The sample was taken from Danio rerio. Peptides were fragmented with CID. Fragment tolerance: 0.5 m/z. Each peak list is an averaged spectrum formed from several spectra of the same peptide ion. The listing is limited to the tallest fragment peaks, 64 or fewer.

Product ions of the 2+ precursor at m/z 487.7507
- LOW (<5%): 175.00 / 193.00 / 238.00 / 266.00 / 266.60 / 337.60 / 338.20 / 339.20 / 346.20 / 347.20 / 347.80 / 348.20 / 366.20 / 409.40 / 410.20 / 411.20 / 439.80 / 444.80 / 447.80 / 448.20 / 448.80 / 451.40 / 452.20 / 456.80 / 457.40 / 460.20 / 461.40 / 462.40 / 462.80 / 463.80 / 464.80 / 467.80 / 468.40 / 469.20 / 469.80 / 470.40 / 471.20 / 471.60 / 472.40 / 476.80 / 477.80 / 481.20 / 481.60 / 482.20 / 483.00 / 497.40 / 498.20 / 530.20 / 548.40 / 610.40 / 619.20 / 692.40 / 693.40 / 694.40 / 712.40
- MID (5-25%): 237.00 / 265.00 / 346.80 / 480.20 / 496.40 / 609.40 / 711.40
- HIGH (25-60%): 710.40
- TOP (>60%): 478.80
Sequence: TYTLSAYR
P(correct): 99%
Modifications: none; Calculated mass: 973.4869 Da; Intensity explained: 69%; Backbone bonds with an ion: 4 of 7
Matched peaks: 478.80 is prec-H2O 2+; 710.40 is y6; 237.00 is a2; 711.40 is y6 13C; 265.00 is b2; 346.80 is y6-H2O 2+; 496.40 is y4; 461.40 is b4-H2O; 692.40 is y6-H2O; 409.40 is y3; 497.40 is y4 13C; 366.20 is b3; 462.40 is b4-H2O 13C; 693.40 is y6-H2O 13C; 410.20 is y3 13C